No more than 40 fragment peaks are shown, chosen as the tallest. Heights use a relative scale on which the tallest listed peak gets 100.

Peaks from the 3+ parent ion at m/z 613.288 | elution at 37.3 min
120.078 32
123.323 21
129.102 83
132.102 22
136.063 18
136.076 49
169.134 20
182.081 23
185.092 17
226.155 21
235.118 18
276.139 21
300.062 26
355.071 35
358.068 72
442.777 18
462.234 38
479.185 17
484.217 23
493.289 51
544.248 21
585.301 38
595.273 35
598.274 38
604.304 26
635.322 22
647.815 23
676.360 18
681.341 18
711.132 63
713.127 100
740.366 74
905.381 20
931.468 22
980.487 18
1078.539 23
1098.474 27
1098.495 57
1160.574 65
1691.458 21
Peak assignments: [(740.366, "y6"), (1098.495, "b9"), (136.076, "imm(Y)"), (598.274, "b10++"), (120.078, "imm(F)"), (647.815, "b11++"), (635.322, "int PVYM[+15.9949]K"), (544.248, "y4")]
Ranked matches: {"PPPYHTFEEPVYM[+15.9949]KS": "weak"}
Observed mass: 1836.842 Da

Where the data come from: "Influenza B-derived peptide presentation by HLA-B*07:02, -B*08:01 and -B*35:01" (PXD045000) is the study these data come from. Sample source (organism): Homo sapiens. The sample: strain: C1R.B*35:01; material: B-lymphoblastoid cells; genotype: transfected with HLA-B*35:01; treatment: uninfected; extract: HLA class I peptides immunopurified with W6/32 antibody; fraction: pool 9. Protease treatment was omitted before the peptides were measured. The data come from Q Exactive.